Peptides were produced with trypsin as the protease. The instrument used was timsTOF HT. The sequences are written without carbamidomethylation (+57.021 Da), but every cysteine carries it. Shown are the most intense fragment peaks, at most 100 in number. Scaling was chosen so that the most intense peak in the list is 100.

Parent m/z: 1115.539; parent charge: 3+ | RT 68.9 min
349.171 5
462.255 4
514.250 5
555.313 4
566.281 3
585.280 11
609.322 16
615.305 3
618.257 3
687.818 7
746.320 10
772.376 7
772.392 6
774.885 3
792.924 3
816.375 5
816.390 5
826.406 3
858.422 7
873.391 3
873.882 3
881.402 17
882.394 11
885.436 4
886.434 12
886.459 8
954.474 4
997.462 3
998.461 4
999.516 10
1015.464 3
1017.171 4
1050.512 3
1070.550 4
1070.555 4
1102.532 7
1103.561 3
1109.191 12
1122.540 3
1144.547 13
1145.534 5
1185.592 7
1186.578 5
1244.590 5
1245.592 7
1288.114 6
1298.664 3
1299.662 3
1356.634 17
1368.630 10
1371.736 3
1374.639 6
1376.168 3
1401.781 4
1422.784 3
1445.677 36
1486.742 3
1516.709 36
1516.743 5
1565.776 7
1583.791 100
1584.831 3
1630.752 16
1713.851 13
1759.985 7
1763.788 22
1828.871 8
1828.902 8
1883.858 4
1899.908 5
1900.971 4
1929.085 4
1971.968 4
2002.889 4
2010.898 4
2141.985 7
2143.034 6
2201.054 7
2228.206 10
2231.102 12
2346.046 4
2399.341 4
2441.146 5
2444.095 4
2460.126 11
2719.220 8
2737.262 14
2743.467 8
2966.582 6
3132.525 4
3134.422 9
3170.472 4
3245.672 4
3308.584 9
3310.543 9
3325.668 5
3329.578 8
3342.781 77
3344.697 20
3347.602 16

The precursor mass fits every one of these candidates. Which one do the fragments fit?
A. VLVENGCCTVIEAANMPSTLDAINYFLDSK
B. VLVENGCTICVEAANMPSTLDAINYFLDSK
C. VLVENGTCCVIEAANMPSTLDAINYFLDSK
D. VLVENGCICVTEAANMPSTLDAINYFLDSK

VLVENGCICVTEAANMPSTLDAINYFLDSK (D). Matched b and y ion counts: 22 for A, 22 for B, 21 for C and 26 for D.

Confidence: 99%
Peak annotations: 349.171: y3 +DSK; 462.255: y4 +L; 609.322: y5 +F; 772.392: y6 +Y; 886.434: y7 +N; 999.516: y8 +I; 1070.550: y9 +A; 1185.592: y10 +D; 1298.664: y11 +L; 1486.742: y13 +ST; 1583.791: y14 +P; 1828.871: y16 +NM; 1899.908: y17 +A; 1050.512: y19^2 +EA; 2201.054: y20 +T; 2460.126: y22 +CV; 555.313: b5; 772.376: b7 +GC; 885.436: b8 +I; 1144.547: b10 +CV; 1245.592: b11 +T; 1374.639: b12 +E; 1445.677: b13 +A; 1516.709: b14 +A; 1630.752: b15 +N; 2346.046: b22; 1565.776: y14-H2O; 1356.634: b12-H2O; 2141.985: b20-H2O; 2441.146: b23-H2O; 2719.220: b25-NH3; 514.250: int. PSTLD; 1299.662: y11 M+1